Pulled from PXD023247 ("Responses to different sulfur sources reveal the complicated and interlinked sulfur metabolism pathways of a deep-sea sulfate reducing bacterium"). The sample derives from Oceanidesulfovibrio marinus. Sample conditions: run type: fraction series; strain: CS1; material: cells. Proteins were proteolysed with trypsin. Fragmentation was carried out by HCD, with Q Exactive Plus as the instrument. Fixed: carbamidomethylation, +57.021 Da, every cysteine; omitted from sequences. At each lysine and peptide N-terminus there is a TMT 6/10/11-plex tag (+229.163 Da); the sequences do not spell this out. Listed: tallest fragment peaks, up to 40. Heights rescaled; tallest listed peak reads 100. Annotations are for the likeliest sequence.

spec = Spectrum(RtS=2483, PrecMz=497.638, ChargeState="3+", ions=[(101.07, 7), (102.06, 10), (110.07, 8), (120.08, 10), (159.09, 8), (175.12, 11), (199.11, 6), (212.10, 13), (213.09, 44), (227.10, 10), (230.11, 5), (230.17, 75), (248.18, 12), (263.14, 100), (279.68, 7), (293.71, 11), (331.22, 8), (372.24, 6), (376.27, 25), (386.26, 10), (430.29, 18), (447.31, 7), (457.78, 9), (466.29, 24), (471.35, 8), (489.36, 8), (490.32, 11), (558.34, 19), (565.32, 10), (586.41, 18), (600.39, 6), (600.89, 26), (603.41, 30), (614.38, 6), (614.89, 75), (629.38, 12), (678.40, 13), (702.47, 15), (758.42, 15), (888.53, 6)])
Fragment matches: 263.14 [y2+], 331.22 [b1+], 430.29 [b2+], 558.34 [b3+], 629.38 [b4+], 758.42 [b5+], 614.89 [b7++], 600.39 [internal ELK], 101.07 [imm Q], 102.06 [imm E], 120.08 [imm F], 230.17 [tag ion]
Interpretation: TVQAELKPF (0.99)
Mods: only the fixed ones | Share of listed intensity explained: 49% | Precursor neutral mass: 1489.892 Da